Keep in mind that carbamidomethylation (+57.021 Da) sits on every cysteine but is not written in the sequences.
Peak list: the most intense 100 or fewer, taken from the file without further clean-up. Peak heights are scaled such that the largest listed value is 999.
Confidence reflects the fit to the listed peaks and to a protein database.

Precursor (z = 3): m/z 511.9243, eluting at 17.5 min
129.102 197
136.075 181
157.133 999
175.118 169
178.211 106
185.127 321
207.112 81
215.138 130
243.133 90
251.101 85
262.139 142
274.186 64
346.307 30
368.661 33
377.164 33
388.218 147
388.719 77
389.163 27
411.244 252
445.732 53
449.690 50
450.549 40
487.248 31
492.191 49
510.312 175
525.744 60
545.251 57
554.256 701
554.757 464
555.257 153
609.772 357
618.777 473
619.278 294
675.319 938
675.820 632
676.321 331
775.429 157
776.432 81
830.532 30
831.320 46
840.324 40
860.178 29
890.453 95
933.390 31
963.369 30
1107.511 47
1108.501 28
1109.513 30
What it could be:
- AILEGCDHQVHVR	99%
Formula: C64H104N22O20S
Calculated mass: 1532.7518 Da
Share of listed intensity explained: 85%
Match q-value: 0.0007
Source protein: UvrABC system protein A (uvrA, A0QYW4)
Protein positions: 353-365
Neutral mass: 1532.751 Da
Stretches of unproven order: A1-I2, H8-Q9
Peak annotations: 157.133 a2, 175.118 y1, 185.127 b2, 215.138 LE-CO internal, 243.133 LE internal, 274.186 y2, 388.218 y6(2+), 388.719 y6(2+) iso1, 411.244 y3, 445.732 y7(2+), 450.549 y11(3+), 510.312 y4, 525.744 y8(2+), 545.251 y9-H2O(2+), 554.256 y9(2+), 554.757 y9(2+) iso1, 555.257 y9(2+) iso2, 609.772 y10-H2O(2+), 618.777 y10(2+), 619.278 y10(2+) iso1, 675.319 y11(2+), 675.820 y11(2+) iso1, 676.321 y11(2+) iso2, 775.429 y6, 776.432 y6 iso1, 890.453 y7, 1107.511 y9

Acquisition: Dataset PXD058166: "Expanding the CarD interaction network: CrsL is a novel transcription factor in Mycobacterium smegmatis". Taxonomy: Mycolicibacterium smegmatis. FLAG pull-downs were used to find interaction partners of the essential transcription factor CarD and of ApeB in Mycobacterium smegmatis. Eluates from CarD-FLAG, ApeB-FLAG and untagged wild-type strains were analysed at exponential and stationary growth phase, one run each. Proteins were cut into peptides with trypsin. For these measurements the instrument was Orbitrap Fusion Lumos and fragmentation was done by HCD.